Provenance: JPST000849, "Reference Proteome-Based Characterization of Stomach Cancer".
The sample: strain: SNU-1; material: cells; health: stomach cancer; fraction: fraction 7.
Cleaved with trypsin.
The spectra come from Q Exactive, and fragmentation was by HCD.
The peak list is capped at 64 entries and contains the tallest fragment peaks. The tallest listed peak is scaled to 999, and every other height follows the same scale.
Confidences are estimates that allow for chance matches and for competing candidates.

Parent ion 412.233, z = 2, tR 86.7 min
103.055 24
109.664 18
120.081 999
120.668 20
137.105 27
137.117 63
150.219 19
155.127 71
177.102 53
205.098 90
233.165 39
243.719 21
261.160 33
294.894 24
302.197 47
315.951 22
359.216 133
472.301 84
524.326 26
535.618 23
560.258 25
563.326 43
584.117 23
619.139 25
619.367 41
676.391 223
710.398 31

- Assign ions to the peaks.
  155.13 y1 +K(+8) | 302.20 y2 +F | 359.22 y3 +G | 472.30 y4 +I | 619.37 y5 +F | 676.39 y6 +G | 205.10 b2 +FG | 137.12 y1-H2O | 177.10 a2 | 233.17 internal FI-CO | 261.16 internal FI | 120.08 imm F

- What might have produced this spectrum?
  FGFIGFK(+8) [99%]

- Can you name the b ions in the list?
  b2.

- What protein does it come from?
  Probable RNA-binding protein 19 (RBM19, Q9Y4C8), residues 44 to 50.

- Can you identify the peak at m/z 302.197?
  The annotation at m/z 302.197 is y2, which stands for the last 2 residues (FK), charge 1+.